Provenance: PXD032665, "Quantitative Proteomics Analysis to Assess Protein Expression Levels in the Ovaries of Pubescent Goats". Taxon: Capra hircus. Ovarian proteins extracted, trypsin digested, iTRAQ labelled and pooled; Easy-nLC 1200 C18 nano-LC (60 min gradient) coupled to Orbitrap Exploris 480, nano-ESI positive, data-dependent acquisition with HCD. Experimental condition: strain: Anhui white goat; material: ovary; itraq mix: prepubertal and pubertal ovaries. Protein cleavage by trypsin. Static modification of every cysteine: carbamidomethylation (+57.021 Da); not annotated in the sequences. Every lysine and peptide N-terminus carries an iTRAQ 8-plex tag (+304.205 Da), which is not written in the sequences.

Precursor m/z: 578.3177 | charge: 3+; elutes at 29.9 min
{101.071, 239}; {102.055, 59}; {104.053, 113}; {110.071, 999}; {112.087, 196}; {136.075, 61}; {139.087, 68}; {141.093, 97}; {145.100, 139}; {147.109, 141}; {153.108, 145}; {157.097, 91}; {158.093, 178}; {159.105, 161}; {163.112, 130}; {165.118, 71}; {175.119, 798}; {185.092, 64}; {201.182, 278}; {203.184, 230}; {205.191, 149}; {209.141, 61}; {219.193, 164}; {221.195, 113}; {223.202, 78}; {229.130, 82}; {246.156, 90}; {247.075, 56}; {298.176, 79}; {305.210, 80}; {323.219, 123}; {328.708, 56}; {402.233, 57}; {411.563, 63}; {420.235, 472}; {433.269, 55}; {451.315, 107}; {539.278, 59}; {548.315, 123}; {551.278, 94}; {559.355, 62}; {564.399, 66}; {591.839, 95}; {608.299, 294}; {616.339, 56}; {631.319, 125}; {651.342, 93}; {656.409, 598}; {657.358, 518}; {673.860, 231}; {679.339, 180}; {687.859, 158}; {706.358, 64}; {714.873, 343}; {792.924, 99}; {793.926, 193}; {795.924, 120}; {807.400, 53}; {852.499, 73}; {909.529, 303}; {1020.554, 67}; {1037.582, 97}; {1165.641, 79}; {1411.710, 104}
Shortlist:
* DMGAQGGRPSLIAR (confidence 99%)
PTMs: only the fixed ones
Molecular formula: C65[13C]7H125N24[15N]O22S
Explained intensity: 52%
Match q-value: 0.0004
Residues the ladder does not order: G6-R8
Interpreted peaks:
| m/z | ion |
|---|---|
| 175.119 | y1 |
| 656.409 | y6 |
| 657.358 | y13 2+ |
| 420.235 | b1 |
| 909.529 | y9-NH3 |
| 608.299 | b3 |
| 101.071 | imm. Q |
| 112.087 | imm. R-NH3 |
| 679.339 | b4 |
| 158.093 | y1-NH3 |
| 687.859 | b11 2+ |
| 631.319 | b10 2+ |
| 104.053 | imm. M |
| 1037.582 | y10-NH3 |
| 591.839 | y12 2+ |
| 551.278 | b2 |
| 651.342 | a4 |
| 157.097 | internal-PS-CO |
| 246.156 | y2 |
| 229.130 | y2-NH3 |
| 305.210 | intact tag |
| 1165.641 | y12-NH3 |
| 298.176 | internal-PSL |
| 852.499 | y8-NH3 |
| 185.092 | internal-PS |
| 559.355 | y5 |
| 539.278 | b8 2+ |
| 328.708 | y6 2+ |
| 807.400 | b5 |